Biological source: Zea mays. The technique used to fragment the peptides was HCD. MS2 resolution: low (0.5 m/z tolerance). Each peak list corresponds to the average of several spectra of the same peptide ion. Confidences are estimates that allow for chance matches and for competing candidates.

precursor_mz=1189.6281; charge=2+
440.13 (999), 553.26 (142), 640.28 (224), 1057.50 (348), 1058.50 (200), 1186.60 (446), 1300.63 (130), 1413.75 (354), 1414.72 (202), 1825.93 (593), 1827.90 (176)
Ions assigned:
y9: 1057.50
y10: 1186.60
y12: 1413.75
y16: 1825.93
b3: 440.13
b4: 553.26
y9 iso1: 1058.50
y12 iso1: 1414.72
Putative peptide: YYILPDSLNLETLLVEETPR, probable
Theoretical neutral mass: 2377.2417 Da; Intensity explained: 86%; Bonds covered: 5 of 19; Residues whose order the peaks leave open: Y1-I3, P5-L8, N9-L10, T12-R20